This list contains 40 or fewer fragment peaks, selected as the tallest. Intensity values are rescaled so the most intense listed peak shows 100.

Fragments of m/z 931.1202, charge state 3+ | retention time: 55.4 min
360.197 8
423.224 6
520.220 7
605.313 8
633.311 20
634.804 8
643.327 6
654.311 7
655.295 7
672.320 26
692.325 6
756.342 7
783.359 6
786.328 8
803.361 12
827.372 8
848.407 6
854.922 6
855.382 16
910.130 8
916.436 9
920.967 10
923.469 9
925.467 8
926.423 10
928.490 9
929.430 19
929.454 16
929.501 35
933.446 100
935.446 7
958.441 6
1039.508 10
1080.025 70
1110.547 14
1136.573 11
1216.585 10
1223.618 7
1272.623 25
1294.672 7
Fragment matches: 360.20 [b3]; 423.22 [y3]; 520.22 [b4]; 605.31 [a5]; 633.31 [b5]; 848.41 [b15 2+]; 1080.03 [y19 2+]; 1136.57 [y20 2+]; 1216.59 [y21 2+]
Peptide: VM[Oxidation]LC[Carbamidomethyl]IPQQTVETAHAEIC[Carbamidomethyl]GTIFEK (confidence 60%) / another sequence or form (confidence 40%)

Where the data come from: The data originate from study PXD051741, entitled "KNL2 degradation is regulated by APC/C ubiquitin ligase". The biological source of the sample is Arabidopsis thaliana. Sample conditions: extract: IgG bead affinity purification, in-gel tryptic digest. The enzyme used for digestion was trypsin. Note that the instrument was maXis.